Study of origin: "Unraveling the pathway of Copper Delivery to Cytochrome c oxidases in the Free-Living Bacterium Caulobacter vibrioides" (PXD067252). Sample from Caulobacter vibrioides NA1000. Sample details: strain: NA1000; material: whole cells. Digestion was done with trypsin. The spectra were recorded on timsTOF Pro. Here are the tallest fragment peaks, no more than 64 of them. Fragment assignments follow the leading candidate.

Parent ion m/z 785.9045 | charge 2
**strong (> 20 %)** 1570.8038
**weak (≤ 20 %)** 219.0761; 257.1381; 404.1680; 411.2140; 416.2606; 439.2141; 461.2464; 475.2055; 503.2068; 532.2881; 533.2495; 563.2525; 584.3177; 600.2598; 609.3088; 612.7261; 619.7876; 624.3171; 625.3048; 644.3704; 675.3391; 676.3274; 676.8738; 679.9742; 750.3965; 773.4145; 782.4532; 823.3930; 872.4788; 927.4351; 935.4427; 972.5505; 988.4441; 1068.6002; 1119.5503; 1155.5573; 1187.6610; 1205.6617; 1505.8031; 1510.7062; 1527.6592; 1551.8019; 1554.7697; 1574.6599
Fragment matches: 416.2606 (y4) | 644.3704 (y6 +ID) | 773.4145 (y7 +E) | 872.4788 (y8 +V) | 1068.6002 (y10 +PV) | 1205.6617 (y11 +H) | 676.8738 (y12++ +F) | 750.3965 (y13++ +M[+15.9949]) | 219.0761 (b2 +AM[+15.9949]) | 503.2068 (b4 +FH) | 600.2598 (b5 +P) | 927.4351 (b8 +VVE) | 1155.5573 (b10 +ID) | 1187.6610 (y11-H2O) | 1570.8038 (precursor)
Match: AM[+15.9949]FHPVVEIDGIAR (99%)
Modifications: oxidation on M2 | Protein: NAD-specific glutamate dehydrogenase GdhZ (gdhZ, A0A0H3C571) | Location: 118-131 | Organism: Caulobacter vibrioides | Neutral mass: 1569.794 Da | Order not fixed by the main ion series: I9-D10, G11-R14